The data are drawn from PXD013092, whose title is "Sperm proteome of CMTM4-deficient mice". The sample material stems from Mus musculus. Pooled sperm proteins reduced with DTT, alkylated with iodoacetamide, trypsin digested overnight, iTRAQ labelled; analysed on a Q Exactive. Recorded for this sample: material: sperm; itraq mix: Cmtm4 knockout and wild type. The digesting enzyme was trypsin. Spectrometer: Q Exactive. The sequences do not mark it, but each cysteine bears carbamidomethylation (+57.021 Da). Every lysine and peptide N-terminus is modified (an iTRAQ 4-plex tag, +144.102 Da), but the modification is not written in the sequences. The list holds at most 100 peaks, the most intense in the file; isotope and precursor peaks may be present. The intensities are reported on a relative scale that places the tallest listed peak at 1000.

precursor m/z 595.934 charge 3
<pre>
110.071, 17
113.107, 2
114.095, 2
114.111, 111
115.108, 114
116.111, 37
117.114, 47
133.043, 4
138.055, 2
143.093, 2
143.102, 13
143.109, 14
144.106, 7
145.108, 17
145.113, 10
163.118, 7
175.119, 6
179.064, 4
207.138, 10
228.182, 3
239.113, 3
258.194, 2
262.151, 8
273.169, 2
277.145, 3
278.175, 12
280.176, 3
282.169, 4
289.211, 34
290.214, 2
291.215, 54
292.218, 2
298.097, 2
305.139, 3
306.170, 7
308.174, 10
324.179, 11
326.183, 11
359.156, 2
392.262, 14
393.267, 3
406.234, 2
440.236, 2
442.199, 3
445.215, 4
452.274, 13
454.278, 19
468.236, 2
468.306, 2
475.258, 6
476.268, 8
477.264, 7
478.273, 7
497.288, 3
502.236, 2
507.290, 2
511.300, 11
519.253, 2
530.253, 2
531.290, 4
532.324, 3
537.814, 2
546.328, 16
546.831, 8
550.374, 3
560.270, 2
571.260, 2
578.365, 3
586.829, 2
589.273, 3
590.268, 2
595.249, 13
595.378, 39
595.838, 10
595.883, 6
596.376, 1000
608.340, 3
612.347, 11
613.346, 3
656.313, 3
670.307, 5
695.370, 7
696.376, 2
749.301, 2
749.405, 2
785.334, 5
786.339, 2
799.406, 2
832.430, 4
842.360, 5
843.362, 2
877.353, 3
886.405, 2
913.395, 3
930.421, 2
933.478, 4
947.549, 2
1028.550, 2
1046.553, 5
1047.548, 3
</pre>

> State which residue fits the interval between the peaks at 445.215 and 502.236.
Delta = 57.021; match: glycine (G) (residue mass 57.021).

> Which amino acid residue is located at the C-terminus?
Lysine, K.

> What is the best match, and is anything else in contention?
#1 QGDGSCQCHTGYK (prob. 0.99)

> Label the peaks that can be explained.
110.071,immonium H
114.111,reporter
115.108,reporter
116.111,reporter
117.114,reporter
133.043,immonium C(cam)
145.108,intact tag
273.169,b1
291.215,y1
292.218,y1 M+1
445.215,b3
454.278,y2
502.236,b4
511.300,y3
519.253,y7++
571.260,b5-H2O
589.273,b5
612.347,y4
613.346,y4 M+1
749.301,b6
749.405,y5
877.353,b7

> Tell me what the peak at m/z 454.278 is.
The ion observed at m/z 454.278 is y2. It represents the last 2 residues (YK), charge 1+.

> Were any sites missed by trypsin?
The peptide contains none.

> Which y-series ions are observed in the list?
y1, y2, y3, y4, y5 and y7.